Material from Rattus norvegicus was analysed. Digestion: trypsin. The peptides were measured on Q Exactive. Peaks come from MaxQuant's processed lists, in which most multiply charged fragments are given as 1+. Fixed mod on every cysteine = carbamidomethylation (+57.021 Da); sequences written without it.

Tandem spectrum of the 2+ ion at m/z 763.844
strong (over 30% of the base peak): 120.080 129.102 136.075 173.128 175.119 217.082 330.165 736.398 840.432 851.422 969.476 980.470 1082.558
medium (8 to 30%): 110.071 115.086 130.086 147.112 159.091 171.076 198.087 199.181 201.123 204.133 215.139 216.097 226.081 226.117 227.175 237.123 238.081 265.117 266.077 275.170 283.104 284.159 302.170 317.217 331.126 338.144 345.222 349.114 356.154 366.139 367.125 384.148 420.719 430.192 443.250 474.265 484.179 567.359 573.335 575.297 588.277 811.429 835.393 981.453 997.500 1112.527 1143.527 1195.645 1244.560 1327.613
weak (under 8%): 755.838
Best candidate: D(-18.01)QGTYEDYVEGLR
How sure: fairly confident, 90%
Alternative assignments: none found
Chemical formula: C66H95N17O25
Theoretical neutral mass: 1525.6685 Da
Cleavages seen: 10 of 12
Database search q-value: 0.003
Residues whose order the peaks leave open: D1-Q2, G11-L12
Identified fragments: [(136.075, "imm. Y"), (175.119, "y1"), (198.087, "a2"), (226.081, "b2"), (266.077, "b3-17"), (283.104, "b3"), (345.222, "y3"), (356.154, "a4"), (366.139, "b4-18"), (367.125, "b4-17"), (384.148, "b4"), (474.265, "y4"), (573.335, "y5"), (736.398, "y6"), (851.422, "y7"), (980.470, "y8"), (1143.527, "y9"), (1244.560, "y10")]